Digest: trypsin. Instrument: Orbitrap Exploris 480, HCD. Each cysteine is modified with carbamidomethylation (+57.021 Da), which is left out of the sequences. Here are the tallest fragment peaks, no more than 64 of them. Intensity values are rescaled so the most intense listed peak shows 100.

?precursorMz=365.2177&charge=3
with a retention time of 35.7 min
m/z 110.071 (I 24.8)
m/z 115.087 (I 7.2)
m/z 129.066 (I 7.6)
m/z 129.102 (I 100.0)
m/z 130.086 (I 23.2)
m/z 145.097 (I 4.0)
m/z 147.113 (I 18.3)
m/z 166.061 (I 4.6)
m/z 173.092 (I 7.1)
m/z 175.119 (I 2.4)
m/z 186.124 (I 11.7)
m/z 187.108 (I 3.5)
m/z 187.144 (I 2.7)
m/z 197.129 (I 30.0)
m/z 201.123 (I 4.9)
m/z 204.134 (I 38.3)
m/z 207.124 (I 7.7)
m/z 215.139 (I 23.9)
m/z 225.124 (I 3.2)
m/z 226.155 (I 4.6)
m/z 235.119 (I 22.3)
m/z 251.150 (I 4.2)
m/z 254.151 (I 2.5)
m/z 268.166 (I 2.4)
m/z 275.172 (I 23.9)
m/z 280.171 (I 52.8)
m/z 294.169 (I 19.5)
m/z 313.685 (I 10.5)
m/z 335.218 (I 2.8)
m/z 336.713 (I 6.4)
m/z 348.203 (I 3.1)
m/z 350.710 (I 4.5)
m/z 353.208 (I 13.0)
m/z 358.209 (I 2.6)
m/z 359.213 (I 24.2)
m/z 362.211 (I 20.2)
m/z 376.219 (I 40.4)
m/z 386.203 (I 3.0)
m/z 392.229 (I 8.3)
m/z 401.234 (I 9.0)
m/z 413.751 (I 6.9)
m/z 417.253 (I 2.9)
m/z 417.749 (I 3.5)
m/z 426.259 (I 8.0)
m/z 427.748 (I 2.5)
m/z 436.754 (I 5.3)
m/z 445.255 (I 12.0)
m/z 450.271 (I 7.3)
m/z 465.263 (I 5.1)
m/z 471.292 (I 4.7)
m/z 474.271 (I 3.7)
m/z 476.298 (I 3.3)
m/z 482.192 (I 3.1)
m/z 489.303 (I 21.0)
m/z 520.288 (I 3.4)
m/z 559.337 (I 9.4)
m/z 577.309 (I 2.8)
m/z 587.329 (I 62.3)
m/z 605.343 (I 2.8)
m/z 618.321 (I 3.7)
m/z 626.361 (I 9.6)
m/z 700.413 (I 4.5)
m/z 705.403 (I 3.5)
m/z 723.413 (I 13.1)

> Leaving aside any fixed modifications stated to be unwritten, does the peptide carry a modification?
No.

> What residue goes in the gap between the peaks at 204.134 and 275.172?
The match is alanine (A): gap 71.038, residue mass 71.037.

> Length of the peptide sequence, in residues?
10 residues long.

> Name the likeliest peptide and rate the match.
EIKPHLTAGK (prob. 99%)

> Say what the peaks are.
y1 (147.11) | y2 (204.13) | y3 (275.17) | y4 (376.22) | y5 (489.30) | y6 (626.36) | y6++ (313.69) | y7 (723.41) | y7++ (362.21) | y8++ (426.26) | b5 (605.34) | b9++ (474.27) | y1-H2O (129.10) | y1-NH3 (130.09) | y2-H2O (186.12) | y2-NH3 (187.11) | y4-H2O (358.21) | y5-H2O (471.29) | y7-H2O (705.40) | y7-H2O++ (353.21) | y8-H2O++ (417.25) | y8-NH3++ (417.75) | b2-H2O (225.12) | b4-H2O (450.27) | b5-H2O (587.33) | b5-H2O++ (294.17) | b6-H2O (700.41) | b6-H2O++ (350.71) | b7-H2O++ (401.23) | b8-H2O++ (436.75) | b9-H2O++ (465.26) | a2 (215.14) | precursor-H2O+++ (359.21) | int(AG) (129.07) | int(TA-CO) (145.10) | int(TA) (173.09) | int(PH-CO) (207.12) | int(KP) (226.16) | int(PH) (235.12) | int(HL) (251.15) | int(PHL) (348.20) | int(IKPH) (476.30) | int(PHLTA) (520.29) | int(PHLTAG) (577.31) | Imm-H (110.07)